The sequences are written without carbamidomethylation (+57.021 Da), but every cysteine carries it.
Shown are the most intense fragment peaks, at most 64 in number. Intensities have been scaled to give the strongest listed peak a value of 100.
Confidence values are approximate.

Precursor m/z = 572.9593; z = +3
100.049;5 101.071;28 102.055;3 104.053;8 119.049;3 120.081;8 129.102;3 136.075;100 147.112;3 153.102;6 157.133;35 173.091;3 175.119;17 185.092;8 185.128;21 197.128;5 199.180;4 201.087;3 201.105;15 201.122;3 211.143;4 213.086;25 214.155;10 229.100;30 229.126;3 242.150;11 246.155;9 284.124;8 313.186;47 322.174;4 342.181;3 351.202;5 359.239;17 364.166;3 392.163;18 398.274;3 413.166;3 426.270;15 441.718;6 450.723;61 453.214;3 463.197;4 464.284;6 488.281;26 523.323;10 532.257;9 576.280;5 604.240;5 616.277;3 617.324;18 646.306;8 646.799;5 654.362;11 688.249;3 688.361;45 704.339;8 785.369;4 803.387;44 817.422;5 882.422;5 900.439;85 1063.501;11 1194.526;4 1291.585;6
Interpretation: ALQLPMYPDAEELAR 99%
Modifications: none | Calculated mass: 1715.8553 Da | Explained intensity: 89% | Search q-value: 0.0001 | Source protein: Phospho-2-dehydro-3-deoxyheptonate aldolase (AXG93_4346s1040, A0A176WRX1) | Organism: Marchantia polymorpha | Precursor neutral mass: 1715.856 Da | Stretches of unproven order: A1-L2
Fragment assignments: [(101.071, "imm(Q)"), (102.055, "imm(E)"), (104.053, "imm(M)"), (136.075, "imm(Y)"), (157.133, "a2"), (173.091, "internal AE-CO"), (175.119, "y1"), (185.092, "internal PD-CO"), (185.128, "b2"), (201.087, "internal AE"), (201.105, "internal PM-CO"), (211.143, "internal LP"), (213.086, "internal PD"), (214.155, "internal LQ-CO"), (229.100, "internal PM"), (229.126, "y2-NH3"), (242.150, "internal LQ"), (246.155, "y2"), (284.124, "internal PDA"), (313.186, "b3"), (342.181, "internal LPM"), (359.239, "y3"), (392.163, "internal PMY"), (398.274, "a4"), (413.166, "internal PDAE"), (426.270, "b4"), (441.718, "y8-H2O^2"), (450.723, "y8^2"), (488.281, "y4"), (523.323, "b5"), (532.257, "y9^2"), (604.240, "internal PMYPD"), (617.324, "y5"), (646.306, "y11^2"), (654.362, "b6"), (688.361, "y6"), (785.369, "y7-H2O"), (803.387, "y7"), (817.422, "b7"), (882.422, "y8-H2O"), (900.439, "y8"), (1063.501, "y9"), (1291.585, "y11")]

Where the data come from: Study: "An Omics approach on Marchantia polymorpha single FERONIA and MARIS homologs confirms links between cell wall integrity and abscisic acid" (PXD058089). The analysed material came from Marchantia polymorpha. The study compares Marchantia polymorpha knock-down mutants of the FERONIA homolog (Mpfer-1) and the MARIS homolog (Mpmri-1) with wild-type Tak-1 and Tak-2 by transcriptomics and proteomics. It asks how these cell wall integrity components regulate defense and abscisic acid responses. Sample conditions: run type: fraction series; material: thallus with rhizoids; pooled conditions: Tak-1, Tak-2, Mpfer-1, Mpmri-1; extract: strong cation exchange fractionation; fraction: SCX fraction 5. Digest: trypsin. Fragment spectra were generated by HCD and measured on Q Exactive Plus.